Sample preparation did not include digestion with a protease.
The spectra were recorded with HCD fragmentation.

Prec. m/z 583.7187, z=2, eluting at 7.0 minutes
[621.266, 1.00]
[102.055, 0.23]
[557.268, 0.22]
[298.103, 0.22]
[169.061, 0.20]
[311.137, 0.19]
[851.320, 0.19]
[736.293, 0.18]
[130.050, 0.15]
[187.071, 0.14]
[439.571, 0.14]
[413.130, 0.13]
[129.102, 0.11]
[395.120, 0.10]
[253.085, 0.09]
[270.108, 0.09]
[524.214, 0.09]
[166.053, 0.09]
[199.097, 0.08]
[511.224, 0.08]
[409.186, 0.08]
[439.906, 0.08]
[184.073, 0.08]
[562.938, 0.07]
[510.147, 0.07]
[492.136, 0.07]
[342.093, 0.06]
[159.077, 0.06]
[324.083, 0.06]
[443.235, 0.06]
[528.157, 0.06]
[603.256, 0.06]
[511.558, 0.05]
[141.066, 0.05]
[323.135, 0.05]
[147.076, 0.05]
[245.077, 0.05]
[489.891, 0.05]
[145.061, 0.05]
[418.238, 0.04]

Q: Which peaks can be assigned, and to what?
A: 621.266 y5; 102.055 a1; 557.268 y5-CH4SO; 298.103 b3-H2O; 169.061 b2-H2O; 311.137 y5^2; 851.320 y7; 736.293 y6; 187.071 b2; 413.130 b4-H2O; 253.085 y2; 524.214 y4; 166.053 y1; 409.186 y3; 159.077 a2; 528.157 b5-H2O; 603.256 y5-H2O; 245.077 internal-ED

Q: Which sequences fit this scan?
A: EGEDDPDRSM[Oxidation]
How sure: 99%
Lower-ranked matches: nothing close

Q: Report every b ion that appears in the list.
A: b2.

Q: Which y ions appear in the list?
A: y1, y2, y3, y4, y5, y6 and y7.